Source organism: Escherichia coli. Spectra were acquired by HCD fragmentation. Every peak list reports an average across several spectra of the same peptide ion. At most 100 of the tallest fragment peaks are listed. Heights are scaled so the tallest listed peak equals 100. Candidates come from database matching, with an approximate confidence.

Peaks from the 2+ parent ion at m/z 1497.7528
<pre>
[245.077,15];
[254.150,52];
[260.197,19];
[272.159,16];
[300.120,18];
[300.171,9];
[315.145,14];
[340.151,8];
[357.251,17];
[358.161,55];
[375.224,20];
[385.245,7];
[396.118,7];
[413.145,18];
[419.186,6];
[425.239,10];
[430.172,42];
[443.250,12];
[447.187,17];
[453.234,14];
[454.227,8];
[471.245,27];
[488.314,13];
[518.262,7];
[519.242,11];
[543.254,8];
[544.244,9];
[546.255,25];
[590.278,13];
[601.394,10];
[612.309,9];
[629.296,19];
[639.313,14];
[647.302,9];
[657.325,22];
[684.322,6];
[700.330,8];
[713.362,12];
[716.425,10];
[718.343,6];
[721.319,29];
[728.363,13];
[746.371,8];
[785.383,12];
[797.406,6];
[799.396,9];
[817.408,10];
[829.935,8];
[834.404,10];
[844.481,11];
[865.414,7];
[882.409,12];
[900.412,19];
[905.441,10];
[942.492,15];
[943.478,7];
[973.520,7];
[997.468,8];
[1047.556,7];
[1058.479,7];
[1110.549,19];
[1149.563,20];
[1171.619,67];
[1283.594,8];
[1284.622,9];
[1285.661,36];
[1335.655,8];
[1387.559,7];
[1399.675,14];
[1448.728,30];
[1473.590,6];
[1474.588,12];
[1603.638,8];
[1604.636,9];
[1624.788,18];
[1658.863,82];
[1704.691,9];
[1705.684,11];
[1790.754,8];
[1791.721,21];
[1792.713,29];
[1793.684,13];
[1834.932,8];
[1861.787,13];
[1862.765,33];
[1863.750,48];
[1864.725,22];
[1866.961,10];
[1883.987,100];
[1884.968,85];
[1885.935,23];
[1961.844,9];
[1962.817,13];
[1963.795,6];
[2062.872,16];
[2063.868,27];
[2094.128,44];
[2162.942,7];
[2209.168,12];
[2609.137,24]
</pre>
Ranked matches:
#1 EDLIWQDPLPQ[+0.9840]PIYNPTEQDIIDLK	0.90
#2 EDLIWQ[+0.9840]DPLPQPIYNPTEQDIIDLK	0.05
Localization is not certain.
Molecular formula: C137H208N30O45; Intensity explained: 38%; Protein: Catalase-peroxidase (katG, P13029); Order not shown by the fragments: E1-D2, P10-Q11, P12-I13, P16-T17, L24-K25
Marked peaks for the leading candidate:
ion	m/z
y2+	260.197
y3+	375.224
y5+	601.394
y6+	716.425
y7+	844.481
y8+	973.520
y10+	1171.619
y11+	1285.661
y12+	1448.728
y14+	1658.863
y14++	829.935
y16+	1884.968
b2+	245.077
b3+	358.161
b4+	471.245
b5+	657.325
b6+	785.383
b7+	900.412
b8+	997.468
b9+	1110.549
y16-H2O+	1866.961
b3-H2O+	340.151
b4-H2O+	453.234
b5-H2O+	639.313
a4+	443.250
int(WQD)	430.172
int(QDPL)	454.227
int(IWQD)	543.254
int(PTEQDI)	684.322